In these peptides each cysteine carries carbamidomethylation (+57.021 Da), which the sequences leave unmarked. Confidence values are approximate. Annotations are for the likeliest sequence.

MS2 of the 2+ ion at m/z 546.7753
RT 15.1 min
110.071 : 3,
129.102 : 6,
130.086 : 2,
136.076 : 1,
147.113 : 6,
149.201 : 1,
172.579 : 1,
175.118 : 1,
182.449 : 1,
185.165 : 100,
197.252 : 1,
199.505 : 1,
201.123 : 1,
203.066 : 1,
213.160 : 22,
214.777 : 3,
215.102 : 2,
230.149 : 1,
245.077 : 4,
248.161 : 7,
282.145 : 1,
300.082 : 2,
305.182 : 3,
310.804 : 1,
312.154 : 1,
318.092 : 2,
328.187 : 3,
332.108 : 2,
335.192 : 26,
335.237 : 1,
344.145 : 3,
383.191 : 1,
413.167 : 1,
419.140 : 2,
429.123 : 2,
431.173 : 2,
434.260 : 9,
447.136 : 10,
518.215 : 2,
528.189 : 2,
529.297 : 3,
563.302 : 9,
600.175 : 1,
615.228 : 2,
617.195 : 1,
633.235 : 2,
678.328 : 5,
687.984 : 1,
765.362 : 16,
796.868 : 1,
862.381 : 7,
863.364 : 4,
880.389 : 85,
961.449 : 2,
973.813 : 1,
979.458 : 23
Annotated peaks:
147.113  y1
248.161  y2
335.192  y3
434.260  y4
563.302  y5
678.328  y6
765.362  y7
880.389  y8
979.458  y9
213.160  b2
328.187  b3
129.102  y1-H2O
130.086  y1-NH3
230.149  y2-H2O
862.381  y8-H2O
863.364  y8-NH3
961.449  y9-H2O
185.165  a2
203.066  int. DS
215.102  int. VD
245.077  int. DE
300.082  int. DSD-H2O
318.092  int. DSD
332.108  int. SDE
344.145  int. DEV
447.136  int. DSDE
Likeliest peptide: IVDSDEVSTK - very high
Modified residues: none
Elemental formula: C45H77N11O20
Calculated mass: 1091.5346 Da
Bonds covered: 9 of 9
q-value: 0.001
Source protein: Structural maintenance of chromosomes protein 3 (SMC3, Q9UQE7)
Residues: 562-571
Observed mass: 1091.536 Da
Termini: one end was not made by the enzyme
Order not fixed by the main ion series: none

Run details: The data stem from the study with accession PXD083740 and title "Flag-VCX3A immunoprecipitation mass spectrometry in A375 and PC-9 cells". Taxon: Homo sapiens. Sample conditions: material: nuclear extract; genotype: doxycycline-inducible 3xFlag-VCX3A; extract: anti-Flag immunoprecipitate. Protein cleavage by trypsin. Peptides were fragmented with HCD and the spectra were recorded on Q Exactive HF.